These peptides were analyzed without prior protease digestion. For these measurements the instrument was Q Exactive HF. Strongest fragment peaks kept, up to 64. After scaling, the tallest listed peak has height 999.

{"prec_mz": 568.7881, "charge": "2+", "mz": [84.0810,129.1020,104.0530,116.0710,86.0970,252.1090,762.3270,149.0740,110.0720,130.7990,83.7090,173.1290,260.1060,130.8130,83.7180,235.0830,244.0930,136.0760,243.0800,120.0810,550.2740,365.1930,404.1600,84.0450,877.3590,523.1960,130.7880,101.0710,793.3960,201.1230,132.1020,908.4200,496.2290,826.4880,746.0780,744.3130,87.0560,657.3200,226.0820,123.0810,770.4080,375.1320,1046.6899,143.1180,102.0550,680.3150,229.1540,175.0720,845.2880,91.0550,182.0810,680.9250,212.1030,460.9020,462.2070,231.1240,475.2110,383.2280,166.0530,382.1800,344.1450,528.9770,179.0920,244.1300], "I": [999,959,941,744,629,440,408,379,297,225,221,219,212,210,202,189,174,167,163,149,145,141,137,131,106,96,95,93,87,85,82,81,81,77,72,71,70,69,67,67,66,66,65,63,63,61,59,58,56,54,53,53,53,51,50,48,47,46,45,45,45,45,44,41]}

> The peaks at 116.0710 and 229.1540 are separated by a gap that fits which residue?
The step is 113.0830; leucine or isoleucine (L/I) has residue mass 113.0841 and matches it.

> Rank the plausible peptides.
NHINAKDDLP - high

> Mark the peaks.
ion	m/z
imm. K-17	84.0810
y1	116.0710
imm. L/I	86.0970
b2	252.1090
imm. H	110.0720
b2-17	235.0830
b5	550.2740
b3	365.1930
b7	793.3960
b8	908.4200
a1	87.0560
y2	229.1540
b4-17	462.2070
int(DDL)	344.1450

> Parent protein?
Superkiller complex protein 3 (SKIC3, Q6PGP7), residues 88 to 97.